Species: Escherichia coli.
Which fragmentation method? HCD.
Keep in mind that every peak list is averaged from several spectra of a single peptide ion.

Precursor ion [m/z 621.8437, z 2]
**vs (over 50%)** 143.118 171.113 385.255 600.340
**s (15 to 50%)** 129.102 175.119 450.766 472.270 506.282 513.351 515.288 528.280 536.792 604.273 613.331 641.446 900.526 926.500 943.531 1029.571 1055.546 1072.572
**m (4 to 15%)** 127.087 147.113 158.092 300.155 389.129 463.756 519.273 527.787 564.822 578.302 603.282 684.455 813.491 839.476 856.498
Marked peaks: a2 at 143.118, b2 at 171.113, y3 at 385.255, y1 at 175.119, y9-NH3^2 at 528.280, y9-NH3 at 1055.546, y9 at 1072.572, y8 at 943.531, y4 at 513.351, y8-NH3 at 926.500, p-NH3^2 at 613.331, y8^2 at 472.270, y9^2 at 536.792, y8-NH3^2 at 463.756, y5 at 684.455, y7 at 856.498, y9-H2O^2 at 527.787, b3 at 300.155, y7-NH3 at 839.476, y1-NH3 at 158.092, int ESGD at 389.129
Ranked matches:
* AVESGDK[Carbamyl]KPLR 85%
* AVESGDKK[Carbamyl]PLR 5%
* [Carbamyl]-AVESGDKKPLR 5%
The fragments leave the site open.
PTMs: carbamylation on K7; Calculated mass: 1241.6728 Da; Matched intensity: 61%; Source protein: Small ribosomal subunit protein uS19 (rpsS, P0A7U3); Residues: 22-32; Organism: Escherichia coli; Order not fixed by the main ion series: A1-V2, G5-D6, P9-L10